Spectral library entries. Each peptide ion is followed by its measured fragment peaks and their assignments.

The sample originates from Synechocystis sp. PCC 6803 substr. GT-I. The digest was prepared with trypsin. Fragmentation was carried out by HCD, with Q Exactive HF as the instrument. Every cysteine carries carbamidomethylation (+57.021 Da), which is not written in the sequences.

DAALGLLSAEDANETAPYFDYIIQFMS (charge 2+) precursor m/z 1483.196
203.12	7	?
225.12	6	?
233.13	9	?
237.09	16	y2+
242.15	40	internal ALG
248.14	14	?
249.16	7	?
251.12	18	?
258.11	25	b3+
258.12	7	?
261.12	16	?
276.13	34	?
279.12	19	?
355.23	15	internal IIQ
384.16	13	y3+
389.22	40	internal IQF
390.15	18	?
392.18	14	internal DYI
395.10	18	?
400.22	9	a5+
407.17	20	internal QFM
408.19	23	internal PYF
424.26	6	?
426.17	15	internal YFD
426.27	7	?
428.21	44	b5+
451.17	30	?
452.25	7	?
473.15	8	?
494.21	32	y4-H2O+
505.27	7	internal DYII
512.22	18	y4+
513.31	16	a6+
520.26	6	internal IQFM
523.22	95	internal PYFD
539.25	9	internal FDYI
541.25	6	?
541.30	79	b6+
568.27	17	?
594.26	6	?
626.39	20	a7+
628.33	6	?
636.37	7	b7-H2O+
652.34	6	?
654.38	48	b7+
658.29	30	?
681.36	21	?
686.28	79	internal PYFDY
717.27	7	?
723.40	6	b8-H2O+
741.41	28	b8+
757.32	6	?
771.37	24	?
780.40	18	?
794.44	22	b9-H2O+
799.36	100	internal PYFDYI
828.41	6	?
870.40	6	?
889.35	6	?
912.45	49	?
925.28	15	?
941.49	22	b10+
1040.51	47	?
1056.52	16	b11+
1074.50	6	?
1127.56	21	b12+
1129.53	6	?
1159.59	6	?
1170.57	7	?
1187.58	34	?
1258.62	7	?
1318.61	7	?
1357.66	8	?
1370.64	21	b14+
1414.46	6	?
1423.66	22	y11+
1451.71	6	?
1452.40	6	?
1453.68	17	b15-H2O+
1455.70	6	?
1459.06	7	?
1460.06	14	?
1464.05	7	?
1466.73	6	?
1468.20	7	?
1468.90	11	?
1469.90	13	?
1470.56	7	?
1471.67	8	?
1474.24	7	?
1475.22	7	?
1477.58	6	?
1478.08	13	?
1478.40	6	?
1490.68	6	?
1506.70	8	?
1507.70	17	?
1524.72	38	b16-H2O+
1534.93	6	?
1542.72	27	b16+
Confidence: near certain

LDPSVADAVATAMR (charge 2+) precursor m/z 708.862
116.07	2	?
120.08	4	?
129.10	2	?
136.08	5	?
147.11	3	?
157.10	12	internal PS-CO
157.13	1	?
159.11	2	internal SV-CO
167.08	18	internal PS-H2O
171.11	2	internal VA
175.12	8	y1+
183.11	3	?
183.15	7	?
185.09	34	internal PS
187.11	2	internal SV
201.12	8	a2+
211.14	5	?
215.14	1	?
229.12	10	b2+
238.15	4	?
256.17	4	?
263.14	3	?
266.15	26	internal PSV-H2O
282.11	6	internal DPS-H2O
284.16	21	internal PSV
300.12	4	internal DPS
304.22	1	?
306.16	3	y2+
327.20	4	?
337.19	2	?
355.20	13	internal PSVA
376.22	1	?
377.20	5	y3+
381.18	4	?
395.19	7	b4-H2O+
399.19	1	internal DPSV
413.20	2	b4+
424.22	4	?
426.20	1	?
442.19	2	?
452.21	4	?
459.26	4	?
466.27	2	?
470.22	16	internal PSVAD
478.24	11	y4+
484.28	2	a5+
494.26	7	b5-H2O+
512.27	5	b5+
523.25	4	?
541.26	5	internal PSVADA
549.28	30	y5+
583.31	3	b6+
585.80	4	y12-H2O++
594.81	55	y12++
602.32	2	?
602.83	4	?
622.32	2	?
640.33	4	?
648.35	27	y6+
651.36	22	?
719.39	35	y7+
728.40	2	?
769.37	1	b8+
834.41	49	y8+
905.45	100	y9+
972.51	2	?
1004.52	32	y10+
1042.52	1	?
1073.54	1	y11-H2O+
1091.55	31	y11+
1101.53	4	?
1188.61	17	y12+
1204.66	13	?
1303.63	2	y13+
Confidence: near certain

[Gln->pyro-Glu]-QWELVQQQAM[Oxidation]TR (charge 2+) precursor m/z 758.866
129.10	11	?
130.07	7	?
130.09	7	?
132.08	12	?
136.08	6	?
141.10	3	?
147.11	16	?
156.10	2	?
159.09	84	imm. W
170.06	4	?
175.12	4	y1+
183.11	4	?
183.15	2	?
187.09	6	?
198.10	2	?
199.11	3	?
201.09	3	?
201.12	100	?
204.13	2	?
216.11	28	?
226.12	2	?
227.10	2	?
229.12	34	?
244.11	38	?
260.20	12	?
265.12	2	?
270.12	3	a2+
276.17	4	y2+
284.12	3	?
286.14	20	?
293.11	9	?
298.12	15	b2+
299.10	3	?
304.19	2	?
316.13	5	?
330.13	3	?
364.15	3	?
373.15	7	?
388.25	2	?
389.25	3	?
399.17	2	a3+
404.14	2	?
422.16	4	?
423.20	2	y3+
423.26	18	?
426.21	2	?
427.16	33	b3+
427.20	3	?
430.71	2	y7-H2O++
444.19	3	?
444.22	12	?
456.18	6	?
472.22	6	?
475.18	3	?
493.19	7	?
494.24	7	y4+
512.25	4	a4+
518.22	2	?
540.25	13	b4+
552.30	10	?
560.36	2	?
601.26	5	?
604.23	3	?
617.25	2	?
618.26	3	?
622.23	4	?
622.30	4	y5+
639.31	2	b5+
656.26	6	?
686.36	4	y6-CH4SO+
715.37	21	?
745.31	2	?
746.32	3	?
749.40	2	?
750.36	9	y6+
769.34	3	?
769.49	10	?
770.50	11	?
772.44	5	?
785.30	6	?
797.39	2	?
814.42	12	y7-CH4SO+
826.40	3	?
844.41	15	?
861.39	3	y7-NH3+
878.42	23	y7+
885.52	2	?
897.55	3	?
898.38	2	?
898.55	5	?
913.49	4	y8-CH4SO+
915.45	54	?
977.48	10	y8+
1012.58	2	?
1013.58	5	?
1026.48	12	?
1028.40	3	?
1044.49	61	?
1230.57	8	?
1287.59	33	?
Confidence: near certain